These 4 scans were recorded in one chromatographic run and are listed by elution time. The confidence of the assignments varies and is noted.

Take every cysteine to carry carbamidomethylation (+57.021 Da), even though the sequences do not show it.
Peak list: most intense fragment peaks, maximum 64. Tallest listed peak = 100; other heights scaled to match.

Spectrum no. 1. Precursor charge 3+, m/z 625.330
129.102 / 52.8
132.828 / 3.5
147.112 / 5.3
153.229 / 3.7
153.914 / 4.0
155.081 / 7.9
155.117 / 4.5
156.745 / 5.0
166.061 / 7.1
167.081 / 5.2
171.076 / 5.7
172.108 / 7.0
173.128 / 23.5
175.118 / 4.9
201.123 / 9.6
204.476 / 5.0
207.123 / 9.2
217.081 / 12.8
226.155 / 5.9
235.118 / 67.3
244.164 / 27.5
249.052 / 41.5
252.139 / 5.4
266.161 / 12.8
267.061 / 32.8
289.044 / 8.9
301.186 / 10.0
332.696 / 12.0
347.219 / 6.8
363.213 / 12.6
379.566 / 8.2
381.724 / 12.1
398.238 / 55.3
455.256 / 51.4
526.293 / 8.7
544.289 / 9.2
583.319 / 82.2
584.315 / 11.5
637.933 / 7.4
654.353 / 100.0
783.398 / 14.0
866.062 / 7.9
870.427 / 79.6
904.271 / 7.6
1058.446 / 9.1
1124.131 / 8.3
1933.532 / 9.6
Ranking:
* LSPHKVQ[Deamidated]GRSEAGAGPGPK, favoured
* LSPHKVQGR[Deamidated]SEAGAGPGPK, outside chance
* LSPHKVQGRSEAGAGPGPK isolated at M+1, outside chance
Taxon: Homo sapiens
Interpreted peaks for the first candidate: 129.102 y1-H2O, 147.112 y1, 155.081 internal-GP, 173.128 a2, 201.123 b2, 207.123 internal-PH-CO, 217.081 internal-SE, 226.155 y2-H2O, 235.118 internal-PH, 244.164 y2, 266.161 internal-HK, 301.186 y3, 363.213 internal-PHK, 398.238 y4, 455.256 y5, 526.293 y6, 583.319 y7, 654.353 y8, 783.398 y9, 870.427 y10

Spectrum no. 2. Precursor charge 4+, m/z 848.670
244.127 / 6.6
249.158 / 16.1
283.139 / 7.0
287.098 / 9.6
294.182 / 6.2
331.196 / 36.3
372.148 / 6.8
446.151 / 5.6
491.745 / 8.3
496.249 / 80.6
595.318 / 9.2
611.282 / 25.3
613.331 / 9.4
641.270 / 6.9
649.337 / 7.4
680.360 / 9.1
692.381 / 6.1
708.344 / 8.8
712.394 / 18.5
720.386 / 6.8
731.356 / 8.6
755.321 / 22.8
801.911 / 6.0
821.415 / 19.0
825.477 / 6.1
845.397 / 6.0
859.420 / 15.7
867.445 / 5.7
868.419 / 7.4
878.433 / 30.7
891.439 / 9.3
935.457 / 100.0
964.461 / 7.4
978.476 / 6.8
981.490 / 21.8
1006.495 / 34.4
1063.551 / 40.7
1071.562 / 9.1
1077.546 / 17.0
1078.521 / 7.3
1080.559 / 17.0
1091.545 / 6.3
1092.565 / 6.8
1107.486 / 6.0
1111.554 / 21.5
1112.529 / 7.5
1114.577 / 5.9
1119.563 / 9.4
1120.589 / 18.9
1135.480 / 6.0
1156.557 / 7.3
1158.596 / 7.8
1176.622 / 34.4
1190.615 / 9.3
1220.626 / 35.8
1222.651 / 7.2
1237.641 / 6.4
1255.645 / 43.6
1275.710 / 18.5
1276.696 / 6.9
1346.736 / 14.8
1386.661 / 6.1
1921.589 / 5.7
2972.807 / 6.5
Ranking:
* ILNNGHAFNVEFDDSQDKAVLKGGPLDGTYR isolated at M+1, probable
* ILNNGHAFNVEFDDSQ[Deamidated]DKAVLKGGPLDGTYR, outside chance
A deamidated peptide is hard to tell from a heavier isotope of the unmodified one.
Backbone bonds with an ion: 15 of 30
Taxon: Homo sapiens
Interpreted peaks for the first candidate: 244.127 internal-DK, 446.151 internal-DDSQ, 496.249 y4, 611.282 y5, 649.337 b6, 692.381 a7, 720.386 b7, 821.415 y7, 867.445 b8, 878.433 y8, 935.457 y9, 964.461 b9-NH3, 981.490 b9, 1063.551 y10, 1080.559 b10, 1091.545 y20++, 1176.622 y11, 1275.710 y12, 1346.736 y13

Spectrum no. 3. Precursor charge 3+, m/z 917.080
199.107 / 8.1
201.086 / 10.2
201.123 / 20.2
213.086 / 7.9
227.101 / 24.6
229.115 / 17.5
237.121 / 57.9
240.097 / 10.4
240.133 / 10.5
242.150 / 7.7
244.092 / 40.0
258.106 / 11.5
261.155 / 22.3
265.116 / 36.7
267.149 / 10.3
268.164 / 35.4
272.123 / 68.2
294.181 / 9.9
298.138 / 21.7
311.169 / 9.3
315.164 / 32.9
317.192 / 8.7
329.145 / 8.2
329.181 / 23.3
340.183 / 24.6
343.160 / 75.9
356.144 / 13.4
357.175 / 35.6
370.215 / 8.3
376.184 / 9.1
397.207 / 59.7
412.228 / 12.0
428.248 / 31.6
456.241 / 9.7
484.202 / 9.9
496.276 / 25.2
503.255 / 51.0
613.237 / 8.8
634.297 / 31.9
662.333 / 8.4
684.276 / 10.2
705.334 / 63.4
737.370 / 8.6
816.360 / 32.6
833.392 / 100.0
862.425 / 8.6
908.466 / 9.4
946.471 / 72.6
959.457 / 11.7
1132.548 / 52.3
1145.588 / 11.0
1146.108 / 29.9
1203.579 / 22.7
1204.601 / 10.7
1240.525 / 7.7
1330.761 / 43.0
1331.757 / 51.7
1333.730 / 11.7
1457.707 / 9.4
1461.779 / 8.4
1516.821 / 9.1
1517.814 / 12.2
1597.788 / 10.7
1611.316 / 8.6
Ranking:
* TYFFSAESPEEQEAWIQAMGEAAR isolated at M+1, probable
Backbone bonds with an ion: 9 of 23
Taxon: Homo sapiens
Interpreted peaks: 237.121 a2, 240.097 internal-GEA-H2O, 258.106 internal-GEA, 265.116 b2, 272.123 internal-EAA, 317.192 y3, 329.145 internal-QEA, 356.144 internal-PEE, 484.202 internal-PEEQ, 503.255 y5, 634.297 y6, 684.276 internal-PEEQEA, 705.334 y7, 816.360 y8-NH3, 833.392 y8, 946.471 y9, 1132.548 y10, 1203.579 y11

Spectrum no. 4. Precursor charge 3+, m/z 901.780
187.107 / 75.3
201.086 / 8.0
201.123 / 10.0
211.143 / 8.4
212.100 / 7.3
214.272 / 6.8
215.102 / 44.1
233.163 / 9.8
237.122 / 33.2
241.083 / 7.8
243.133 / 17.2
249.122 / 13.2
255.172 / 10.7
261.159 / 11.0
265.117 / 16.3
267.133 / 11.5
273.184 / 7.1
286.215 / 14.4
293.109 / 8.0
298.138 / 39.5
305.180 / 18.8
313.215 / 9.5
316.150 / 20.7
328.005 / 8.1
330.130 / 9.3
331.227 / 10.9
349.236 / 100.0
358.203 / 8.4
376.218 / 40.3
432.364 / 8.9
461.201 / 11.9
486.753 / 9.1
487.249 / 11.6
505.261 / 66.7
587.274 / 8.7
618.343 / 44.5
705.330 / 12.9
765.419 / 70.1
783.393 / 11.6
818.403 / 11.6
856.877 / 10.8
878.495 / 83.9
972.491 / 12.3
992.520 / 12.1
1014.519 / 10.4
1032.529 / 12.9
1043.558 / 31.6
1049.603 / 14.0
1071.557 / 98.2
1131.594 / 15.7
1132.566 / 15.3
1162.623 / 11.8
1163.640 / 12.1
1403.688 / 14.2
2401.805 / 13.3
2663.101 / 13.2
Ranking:
* DVTYEEAKQFAEEN[Deamidated]GLLFLEASAK, uncertain
* DVTYEEAKQFAEENGLLFLEASAK isolated at M+1, outside chance
Taxon: Homo sapiens
Interpreted peaks for the first candidate: 187.107 a2, 201.086 internal-EA, 201.123 y2-NH3, 215.102 b2, 233.163 internal-LF-CO, 237.122 internal-TY-CO, 243.133 internal-LE, 261.159 internal-LF, 265.117 internal-TY, 298.138 b3-H2O, 305.180 y3, 316.150 b3, 330.130 internal-EEA, 358.203 y4-H2O, 376.218 y4, 461.201 b4-H2O, 487.249 y5-H2O, 505.261 y5, 618.343 y6, 765.419 y7, 856.877 b15++, 878.495 y8, 1163.640 y11, 1403.688 y13-H2O

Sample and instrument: The sample under study is from Homo sapiens. Sample details: material: colon mucosa biopsy (sigmoid); clinical group: ulcerative colitis (non-inflamed tissue); method: nanoLC C18, Q Exactive Plus, positive DDA, label-free. Proteolysis: trypsin. Peptides were fragmented with HCD.